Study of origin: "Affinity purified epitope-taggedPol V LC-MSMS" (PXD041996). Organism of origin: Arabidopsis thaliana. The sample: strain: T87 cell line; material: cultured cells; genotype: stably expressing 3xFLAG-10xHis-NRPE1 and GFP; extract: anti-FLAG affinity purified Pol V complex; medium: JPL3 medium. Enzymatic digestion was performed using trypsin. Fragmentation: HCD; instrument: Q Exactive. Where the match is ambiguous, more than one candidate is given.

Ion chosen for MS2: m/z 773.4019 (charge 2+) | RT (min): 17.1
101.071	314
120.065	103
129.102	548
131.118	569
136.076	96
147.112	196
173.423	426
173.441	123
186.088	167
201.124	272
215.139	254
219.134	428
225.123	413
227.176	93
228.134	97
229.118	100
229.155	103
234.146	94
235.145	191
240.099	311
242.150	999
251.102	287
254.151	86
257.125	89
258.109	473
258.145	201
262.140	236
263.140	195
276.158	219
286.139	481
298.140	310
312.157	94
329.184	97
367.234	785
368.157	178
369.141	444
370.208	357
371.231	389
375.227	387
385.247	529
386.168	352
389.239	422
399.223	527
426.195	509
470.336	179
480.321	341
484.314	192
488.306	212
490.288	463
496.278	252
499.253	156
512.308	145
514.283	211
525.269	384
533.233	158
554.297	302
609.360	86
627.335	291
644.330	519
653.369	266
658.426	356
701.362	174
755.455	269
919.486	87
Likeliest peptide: LQQEQFKPAEQVT
Assignment confidence: 0.99
Close rivals: none close
Chemical formula: C68H108N18O23
Mass error: +3.7 ppm
Matched intensity: 20%
Cleavages seen: 7 of 12
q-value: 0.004
Measured neutral mass: 1544.789 Da
Stretches of unproven order: L1-Q2, F6-K7, P8-Q11
Ions assigned:
120.065 y1
219.134 y2
644.330 y6
919.486 y8
242.150 b2
370.208 b3
499.253 b4
201.124 y2-H2O
329.184 y3-H2O
225.123 b2-NH3
101.071 imm. Q